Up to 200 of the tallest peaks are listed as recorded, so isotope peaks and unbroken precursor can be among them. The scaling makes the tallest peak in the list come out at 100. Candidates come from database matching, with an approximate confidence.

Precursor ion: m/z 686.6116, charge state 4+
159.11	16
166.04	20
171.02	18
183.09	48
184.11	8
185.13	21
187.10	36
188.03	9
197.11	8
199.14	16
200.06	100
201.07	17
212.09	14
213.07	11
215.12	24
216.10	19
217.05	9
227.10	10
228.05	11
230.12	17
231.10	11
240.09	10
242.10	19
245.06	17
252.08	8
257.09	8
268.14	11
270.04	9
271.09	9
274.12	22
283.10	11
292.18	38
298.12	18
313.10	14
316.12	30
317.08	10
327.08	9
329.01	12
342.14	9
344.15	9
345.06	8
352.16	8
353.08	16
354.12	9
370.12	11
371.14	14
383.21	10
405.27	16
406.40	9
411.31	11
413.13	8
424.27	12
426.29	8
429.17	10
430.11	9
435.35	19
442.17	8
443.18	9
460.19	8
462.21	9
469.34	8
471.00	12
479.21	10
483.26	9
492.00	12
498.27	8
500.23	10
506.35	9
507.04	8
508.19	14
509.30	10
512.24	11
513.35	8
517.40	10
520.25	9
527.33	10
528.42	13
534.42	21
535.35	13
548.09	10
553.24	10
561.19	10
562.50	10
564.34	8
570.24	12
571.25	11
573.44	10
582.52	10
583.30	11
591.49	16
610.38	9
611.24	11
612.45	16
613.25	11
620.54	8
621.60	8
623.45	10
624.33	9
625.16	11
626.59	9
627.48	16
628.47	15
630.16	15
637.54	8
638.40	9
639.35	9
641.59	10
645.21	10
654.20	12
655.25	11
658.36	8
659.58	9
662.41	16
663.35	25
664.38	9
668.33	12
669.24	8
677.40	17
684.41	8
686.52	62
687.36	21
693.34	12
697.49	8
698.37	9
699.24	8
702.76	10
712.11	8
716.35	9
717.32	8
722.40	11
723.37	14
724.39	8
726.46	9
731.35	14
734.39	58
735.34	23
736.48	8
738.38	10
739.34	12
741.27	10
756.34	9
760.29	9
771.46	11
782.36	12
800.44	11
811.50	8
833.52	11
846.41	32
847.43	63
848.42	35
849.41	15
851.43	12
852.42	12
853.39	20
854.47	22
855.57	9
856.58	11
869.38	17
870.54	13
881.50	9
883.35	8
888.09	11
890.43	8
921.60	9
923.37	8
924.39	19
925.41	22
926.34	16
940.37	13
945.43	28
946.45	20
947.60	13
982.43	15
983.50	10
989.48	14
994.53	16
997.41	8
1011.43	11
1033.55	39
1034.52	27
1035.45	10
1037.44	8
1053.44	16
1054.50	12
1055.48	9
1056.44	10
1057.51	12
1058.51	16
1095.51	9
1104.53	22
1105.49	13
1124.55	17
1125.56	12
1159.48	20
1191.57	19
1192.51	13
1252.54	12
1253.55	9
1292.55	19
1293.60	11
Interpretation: AQIQQFHSQIAAQTSASVLAEELHK(+8.01)
Posterior probability: 0.99
Chemical formula: C113[13C]6H191N33[15N]2O39 | Monoisotopic mass: 2742.4180 Da | Error: -0.3 ppm | Intensity explained: 23% | Taxon: Homo sapiens | Measured neutral mass: 2742.417 Da
Marked peaks:
183.09: b2-NH3
200.06: b2
292.18: y2
313.10: b3
405.27: y3
662.41: b12 2+
663.35: y5
664.38: y5 isotope
698.37: b6-H2O
716.35: b6
726.46: b13 2+
734.39: y6
735.34: y6 isotope
847.43: y7
848.42: y7 isotope
853.39: b7
923.37: b8-NH3
1033.55: y9
1034.52: y9 isotope
1104.53: y10
1105.49: y10 isotope
1191.57: y11
1192.51: y11 isotope
1252.54: b11
1253.55: b11 isotope

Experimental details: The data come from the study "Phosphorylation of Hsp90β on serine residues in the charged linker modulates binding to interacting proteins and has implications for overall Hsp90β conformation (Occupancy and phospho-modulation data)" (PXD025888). Taxonomy: Homo sapiens. For these measurements the instrument was Orbitrap Fusion. MS2 resolution: low (0.5 m/z tolerance).